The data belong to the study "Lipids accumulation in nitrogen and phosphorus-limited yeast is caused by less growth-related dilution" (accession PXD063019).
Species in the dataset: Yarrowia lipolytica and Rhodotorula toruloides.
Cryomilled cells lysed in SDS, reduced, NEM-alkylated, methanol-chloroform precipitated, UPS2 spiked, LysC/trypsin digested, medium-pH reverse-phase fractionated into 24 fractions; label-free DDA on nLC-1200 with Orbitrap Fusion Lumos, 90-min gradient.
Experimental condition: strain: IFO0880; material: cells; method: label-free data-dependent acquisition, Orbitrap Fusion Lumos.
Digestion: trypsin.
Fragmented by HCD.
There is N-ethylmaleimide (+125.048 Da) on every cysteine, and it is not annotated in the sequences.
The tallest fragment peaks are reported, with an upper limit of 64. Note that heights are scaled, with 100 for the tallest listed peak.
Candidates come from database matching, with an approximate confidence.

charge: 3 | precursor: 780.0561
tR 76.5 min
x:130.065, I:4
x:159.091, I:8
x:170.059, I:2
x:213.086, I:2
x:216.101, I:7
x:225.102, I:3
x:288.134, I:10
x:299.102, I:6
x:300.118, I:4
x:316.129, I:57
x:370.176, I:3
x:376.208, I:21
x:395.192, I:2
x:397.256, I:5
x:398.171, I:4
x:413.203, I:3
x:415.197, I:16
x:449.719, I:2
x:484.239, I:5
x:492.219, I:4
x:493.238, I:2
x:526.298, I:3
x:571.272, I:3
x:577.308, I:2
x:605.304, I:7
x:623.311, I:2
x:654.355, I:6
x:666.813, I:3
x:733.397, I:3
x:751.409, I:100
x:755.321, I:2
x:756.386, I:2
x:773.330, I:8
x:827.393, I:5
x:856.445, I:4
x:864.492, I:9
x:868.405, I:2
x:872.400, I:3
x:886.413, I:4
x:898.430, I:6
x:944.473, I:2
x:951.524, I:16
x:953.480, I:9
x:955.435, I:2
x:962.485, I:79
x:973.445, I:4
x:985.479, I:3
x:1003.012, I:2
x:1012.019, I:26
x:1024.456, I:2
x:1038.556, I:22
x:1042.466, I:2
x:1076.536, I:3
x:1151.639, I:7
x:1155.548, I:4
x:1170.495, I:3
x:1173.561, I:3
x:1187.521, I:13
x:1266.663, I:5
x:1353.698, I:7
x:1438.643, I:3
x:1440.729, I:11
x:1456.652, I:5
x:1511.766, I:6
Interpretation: WEVPDSLASSDLSSLPGAEHLK
Confidence in the match: 99%
Runners-up: -
What each peak is: y7 = 751.409, y19++ = 962.485, b2 = 316.129, y20++ = 1012.019, y10 = 1038.556, y7++ = 376.208, b3 = 415.197, y9 = 951.524, b11 = 1187.521, y14 = 1440.729, a2 = 288.134, y8 = 864.492, y19-H2O++ = 953.480, imm. W = 159.091, y11 = 1151.639, PGAEHL internal = 605.304, y13 = 1353.698, b8 = 898.430, y15 = 1511.766, y6 = 654.355, b7 = 827.393, PDSLA internal = 484.239, y12 = 1266.663, y3 = 397.256, b14-H2O = 1456.652, PGAEH internal = 492.219, PDS internal = 300.118, y17++ = 856.445, y21++ = 1076.536, PDSLAS internal = 571.272, y7-H2O = 733.397, PDSL internal = 413.203, y4 = 526.298, y20-H2O++ = 1003.012, y15++ = 756.386, PD internal = 213.086